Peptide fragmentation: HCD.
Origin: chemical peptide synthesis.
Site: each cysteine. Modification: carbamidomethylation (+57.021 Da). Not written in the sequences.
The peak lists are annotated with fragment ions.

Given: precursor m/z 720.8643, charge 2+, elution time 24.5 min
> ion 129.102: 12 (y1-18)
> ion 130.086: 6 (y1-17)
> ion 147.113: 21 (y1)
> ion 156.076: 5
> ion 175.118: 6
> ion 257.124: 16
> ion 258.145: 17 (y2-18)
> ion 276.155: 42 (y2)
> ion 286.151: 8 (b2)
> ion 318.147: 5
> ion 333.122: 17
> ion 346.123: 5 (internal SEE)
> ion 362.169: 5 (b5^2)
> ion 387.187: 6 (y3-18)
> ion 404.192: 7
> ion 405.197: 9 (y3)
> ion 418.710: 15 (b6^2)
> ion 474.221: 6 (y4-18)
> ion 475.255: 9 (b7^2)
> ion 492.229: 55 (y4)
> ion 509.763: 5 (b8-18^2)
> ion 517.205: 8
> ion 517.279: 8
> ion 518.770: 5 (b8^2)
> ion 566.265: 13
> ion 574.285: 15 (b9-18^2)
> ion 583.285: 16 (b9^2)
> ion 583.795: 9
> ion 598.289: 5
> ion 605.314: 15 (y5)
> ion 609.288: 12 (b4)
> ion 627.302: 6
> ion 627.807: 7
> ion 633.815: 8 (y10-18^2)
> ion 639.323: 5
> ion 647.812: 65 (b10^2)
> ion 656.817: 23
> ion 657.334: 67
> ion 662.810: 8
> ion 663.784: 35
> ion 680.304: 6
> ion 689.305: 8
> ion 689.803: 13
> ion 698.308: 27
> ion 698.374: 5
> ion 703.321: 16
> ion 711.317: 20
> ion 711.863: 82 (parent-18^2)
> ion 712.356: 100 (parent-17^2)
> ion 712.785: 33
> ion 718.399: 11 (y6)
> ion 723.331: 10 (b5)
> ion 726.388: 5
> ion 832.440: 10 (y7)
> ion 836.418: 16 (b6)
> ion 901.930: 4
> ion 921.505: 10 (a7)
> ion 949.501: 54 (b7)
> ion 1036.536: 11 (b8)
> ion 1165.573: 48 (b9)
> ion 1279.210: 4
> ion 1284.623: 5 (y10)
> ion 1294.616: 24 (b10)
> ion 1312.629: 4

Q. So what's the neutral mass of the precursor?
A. The m/z less the proton mass (1.00728), all multiplied by 2, is 1439.714 Da.

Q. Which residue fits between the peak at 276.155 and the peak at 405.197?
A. The residue matching the gap of 129.042 is glutamate (E), residue mass 129.043.

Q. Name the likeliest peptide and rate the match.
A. REWHNLISEEK (confidence 0.99)

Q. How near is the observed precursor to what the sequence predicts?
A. From the calculated m/z, 720.8651, an error of -1.2 ppm follows.

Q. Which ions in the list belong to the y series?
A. y1, y2, y3, y4, y5, y6, y7 and y10.

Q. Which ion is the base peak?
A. m/z 712.356 represents parent-17^2, namely the whole peptide after loss of ammonia.